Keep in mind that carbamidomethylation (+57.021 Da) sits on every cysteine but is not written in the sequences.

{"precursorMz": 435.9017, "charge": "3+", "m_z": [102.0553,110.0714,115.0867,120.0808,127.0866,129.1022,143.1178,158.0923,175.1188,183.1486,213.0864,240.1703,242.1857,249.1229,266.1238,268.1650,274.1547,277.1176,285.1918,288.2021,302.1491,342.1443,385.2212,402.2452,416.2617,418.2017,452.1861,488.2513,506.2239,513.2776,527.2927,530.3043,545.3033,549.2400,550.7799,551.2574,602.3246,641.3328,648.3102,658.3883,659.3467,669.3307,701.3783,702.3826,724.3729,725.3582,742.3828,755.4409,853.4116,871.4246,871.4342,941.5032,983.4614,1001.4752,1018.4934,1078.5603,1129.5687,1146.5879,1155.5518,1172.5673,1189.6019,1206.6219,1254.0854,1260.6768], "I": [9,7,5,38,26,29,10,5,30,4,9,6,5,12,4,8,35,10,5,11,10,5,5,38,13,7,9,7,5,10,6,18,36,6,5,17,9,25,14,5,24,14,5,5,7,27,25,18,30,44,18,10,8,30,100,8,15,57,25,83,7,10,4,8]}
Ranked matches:
1. VAGHGEPLEQLR [almost certain]
Mods: none | Formula: C56H92N18O18 | Precursor error: -0.3 ppm | Intensity explained: 32% | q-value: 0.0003 | Protein match: 4-hydroxyphenylpyruvate dioxygenase (hpd, Q9I576) | Residues: 283-294 | Taxon: Pseudomonas aeruginosa | Order not shown by the fragments: A2-G3, G5-E6
Peaks accounted for: y(1) 175.12; y(2) 288.20; y(3) 416.26; y(4) 545.30; y(5) 658.39; y(6) 755.44; y(8) 941.50; y(9) 1078.56; y(11) 1206.62; b(6) 551.26; b(7) 648.31; b(10) 1018.49; y(1)-NH3 158.09; y(4)-H2O 527.29; y(11)-NH3 1189.60; b(10)-NH3 1001.48; a(2) 143.12; int. AGH 266.12; imm. E 102.06; imm. H 110.07

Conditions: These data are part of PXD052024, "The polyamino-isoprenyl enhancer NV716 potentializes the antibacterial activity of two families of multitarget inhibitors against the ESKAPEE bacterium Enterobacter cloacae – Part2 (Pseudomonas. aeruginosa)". The sample analysed here came from Pseudomonas aeruginosa BWHPSA046. Sample conditions: strain: PAO1; material: total cell lysate; extract: streptavidin enrichment of desthiobiotin-clicked proteins. The sample was digested using trypsin. Recorded on Q Exactive Plus. Processing: isotope clusters collapsed and converted to charge 1; other peaks left as measured.